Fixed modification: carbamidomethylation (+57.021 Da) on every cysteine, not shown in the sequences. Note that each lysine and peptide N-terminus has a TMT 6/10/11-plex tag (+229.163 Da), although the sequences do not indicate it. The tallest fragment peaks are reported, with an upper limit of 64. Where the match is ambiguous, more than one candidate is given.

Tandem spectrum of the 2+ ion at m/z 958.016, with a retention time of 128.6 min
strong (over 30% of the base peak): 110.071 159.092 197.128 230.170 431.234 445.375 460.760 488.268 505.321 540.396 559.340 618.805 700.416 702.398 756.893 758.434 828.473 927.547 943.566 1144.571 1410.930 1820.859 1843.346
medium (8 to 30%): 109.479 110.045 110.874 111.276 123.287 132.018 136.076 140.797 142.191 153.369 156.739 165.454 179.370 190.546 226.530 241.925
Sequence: GSNVIAGVWLEEAGQR
Confidence in the match: 90%
Other candidates: none
Modifications: only the fixed ones; Formula: C81[13C]4H136N23[15N]O26; Matched intensity: 29%; Bonds covered: 6 of 15; Protein: Plectin (PYGM, A0ABI7VTX6); Taxon: Felis catus; Neutral mass: 1914.017 Da
Assigned peaks: 159.092 -> imm. W | 230.170 -> tag ion | 431.234 -> y4 | 488.268 -> b3 | 700.416 -> b5 | 828.473 -> b7 | 927.547 -> b8 | 1144.571 -> y10

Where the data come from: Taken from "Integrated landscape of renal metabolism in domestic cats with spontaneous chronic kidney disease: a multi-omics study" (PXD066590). Source organism: Felis catus. The digestion used trypsin. Mass spectrometer used: Orbitrap Fusion Lumos.